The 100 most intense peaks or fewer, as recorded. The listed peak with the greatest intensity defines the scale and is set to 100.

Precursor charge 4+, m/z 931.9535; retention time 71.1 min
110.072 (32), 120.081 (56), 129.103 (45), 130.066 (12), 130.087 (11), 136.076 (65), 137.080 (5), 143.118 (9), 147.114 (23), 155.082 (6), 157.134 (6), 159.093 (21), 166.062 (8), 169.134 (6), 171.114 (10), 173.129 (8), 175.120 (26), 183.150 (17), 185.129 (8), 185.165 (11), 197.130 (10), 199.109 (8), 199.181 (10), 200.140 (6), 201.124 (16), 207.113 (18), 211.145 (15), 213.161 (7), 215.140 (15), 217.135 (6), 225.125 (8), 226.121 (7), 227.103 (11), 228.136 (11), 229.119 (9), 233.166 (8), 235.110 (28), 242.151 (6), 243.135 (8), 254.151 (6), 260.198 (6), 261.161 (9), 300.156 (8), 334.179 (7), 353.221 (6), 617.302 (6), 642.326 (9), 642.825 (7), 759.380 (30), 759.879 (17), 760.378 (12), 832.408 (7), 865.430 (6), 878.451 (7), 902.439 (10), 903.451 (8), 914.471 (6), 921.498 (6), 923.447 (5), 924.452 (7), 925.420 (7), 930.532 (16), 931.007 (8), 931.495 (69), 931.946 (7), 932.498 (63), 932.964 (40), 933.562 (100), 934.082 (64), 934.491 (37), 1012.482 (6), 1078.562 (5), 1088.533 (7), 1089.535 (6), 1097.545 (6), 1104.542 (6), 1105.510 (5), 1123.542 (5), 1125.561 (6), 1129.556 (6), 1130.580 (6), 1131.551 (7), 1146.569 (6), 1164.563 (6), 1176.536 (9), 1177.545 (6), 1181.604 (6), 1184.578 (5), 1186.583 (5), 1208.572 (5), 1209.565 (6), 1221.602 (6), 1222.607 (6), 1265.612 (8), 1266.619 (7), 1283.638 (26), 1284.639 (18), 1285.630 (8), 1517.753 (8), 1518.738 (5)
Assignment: YAVESYLEQILSHGFFHADPHPGNIAVDDVNGGR
Confidence: 90%
Lower-ranked matches: nothing close
Modifications: none
Chemical formula: C167H242N46O52
Calculated monoisotopic mass: 3723.7706 Da
Mass error: +3.8 ppm
Bond coverage: 10 of 33
Observed mass: 3723.785 Da
Residues whose order the peaks leave open: Y1-A2, E4-L11, S12-D19, P20-H21, N24-I25, A26-D28, D29-G33
Fragment annotation:
175.12 → y1
617.30 → y6
902.44 → y9
1129.56 → y11
1186.58 → y12
1283.64 → y13
642.33 → y13++
1517.75 → y15
759.38 → y15++
1208.57 → y23++
235.11 → b2
334.18 → b3
1104.54 → b19++
1221.60 → b21++
300.16 → y6-H2O++
1265.61 → y13-H2O
207.11 → a2
110.07 → imm. H
120.08 → imm. F
136.08 → imm. Y
137.08 → imm. Y M+1
642.83 → y13++ M+1
759.88 → y15++ M+1
760.38 → y15++ M+2
903.45 → y9 M+1
1266.62 → y13-H2O M+1
1284.64 → y13 M+1

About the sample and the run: Proteolysis: trypsin. The method of fragmentation was HCD.